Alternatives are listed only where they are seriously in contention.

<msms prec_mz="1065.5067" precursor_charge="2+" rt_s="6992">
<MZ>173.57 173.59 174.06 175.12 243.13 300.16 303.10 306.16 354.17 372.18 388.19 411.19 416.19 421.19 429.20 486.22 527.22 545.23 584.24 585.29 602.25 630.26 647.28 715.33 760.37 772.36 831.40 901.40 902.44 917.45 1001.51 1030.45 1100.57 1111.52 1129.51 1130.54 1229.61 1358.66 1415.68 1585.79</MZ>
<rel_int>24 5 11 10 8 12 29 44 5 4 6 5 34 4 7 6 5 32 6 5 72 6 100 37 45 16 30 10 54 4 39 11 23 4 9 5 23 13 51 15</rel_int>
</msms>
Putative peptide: (+42.01)-MELEGLGEEVVAALPEDMR
Posterior probability: 0.99
Close rivals: -
Elemental formula: C90H148N22O33S2; Monoisotopic mass: 2129.0021 Da; Precursor error: -1.5 ppm; Bond coverage: 17 of 18; Species: Mus musculus
Marked peaks:
ion	m/z
b1	174.06
y1	175.12
int(EL)	243.13
int(LEG)	300.16
b2	303.10
y2	306.16
int(ELE-H2O)	354.17
int(ELE)	372.18
a3	388.19
b3	416.19
y3	421.19
int(ELEG)	429.20
b4-H2O	527.22
b4	545.23
b5-H2O	584.24
b5	602.25
y5-NH3	630.26
y5	647.28
b6	715.33
y6	760.37
b7	772.36
y7	831.40
b8	901.40
y8	902.44
y9	1001.51
b9	1030.45
y10	1100.57
b10	1129.51
y11	1229.61
y12	1358.66
y13	1415.68
y15	1585.79

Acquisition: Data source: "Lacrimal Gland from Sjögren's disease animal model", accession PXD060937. Sample source (organism): Mus musculus. Proteins were cut into peptides with trypsin. Run on Orbitrap Fusion ETD, fragmented with HCD.